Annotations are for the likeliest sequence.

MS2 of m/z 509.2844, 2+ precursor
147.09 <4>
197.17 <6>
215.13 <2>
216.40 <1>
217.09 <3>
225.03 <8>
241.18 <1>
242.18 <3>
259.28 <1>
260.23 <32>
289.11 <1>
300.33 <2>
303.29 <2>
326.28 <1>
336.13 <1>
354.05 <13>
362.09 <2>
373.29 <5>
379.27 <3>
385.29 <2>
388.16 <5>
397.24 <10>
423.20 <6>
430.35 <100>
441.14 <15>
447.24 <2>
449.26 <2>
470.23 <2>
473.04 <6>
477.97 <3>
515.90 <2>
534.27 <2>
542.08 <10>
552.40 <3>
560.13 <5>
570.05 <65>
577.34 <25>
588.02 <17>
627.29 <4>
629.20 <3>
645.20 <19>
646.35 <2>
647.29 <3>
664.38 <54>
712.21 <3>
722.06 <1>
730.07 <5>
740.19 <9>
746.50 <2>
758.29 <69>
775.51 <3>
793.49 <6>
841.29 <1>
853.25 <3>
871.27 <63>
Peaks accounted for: [(147.09, "y1"), (260.23, "y2"), (373.29, "y3"), (430.35, "y4"), (577.34, "y5"), (664.38, "y6"), (793.49, "y7"), (397.24, "y7²⁺"), (225.03, "b2"), (354.05, "b3"), (441.14, "b4"), (588.02, "b5"), (645.20, "b6"), (758.29, "b7"), (871.27, "b8"), (242.18, "y2-H2O"), (647.29, "y6-NH3"), (336.13, "b3-H2O"), (423.20, "b4-H2O"), (627.29, "b6-H2O"), (740.19, "b7-H2O"), (197.17, "a2")]
Rank 1: [Gln->pyro-Glu]-QLESFGIIK
Estimated probability: 0.99
Also possible: none
Mods: cyclisation to pyroglutamate on the N-terminus | Elemental formula: C48H76N10O14 | Monoisotopic mass: 1016.5542 Da | Precursor mass error: -0.0 ppm | Intensity explained: 75% | Cleavages seen: 7 of 8 | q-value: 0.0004 | Protein match: HTH-type transcriptional regulator LrpC (lrpC, P96582) | Position in protein: 42-50 | Measured neutral mass: 1016.554 Da | Stretches of unproven order: Q1-L2

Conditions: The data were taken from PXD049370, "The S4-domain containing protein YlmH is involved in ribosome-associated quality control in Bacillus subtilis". Species of origin: Bacillus subtilis subsp. subtilis str. 168. The study looks for new ribosome rescue factors in Bacillus subtilis and identifies YlmH as a ribosome-associated quality control factor. Proteomics of anti-FLAG pull-downs (YlmH-FLAG, other tagged proteins and an untagged control) confirmed that YlmH co-purifies with 50S ribosomal subunit proteins. The sample: strain: 168; material: cells; medium: LB; extract: anti-FLAG affinity pull-down, in-gel tryptic digest. Proteolysis was carried out with trypsin. Instrument for these spectra: Q Exactive Plus. MS2 resolution: low (0.5 m/z tolerance).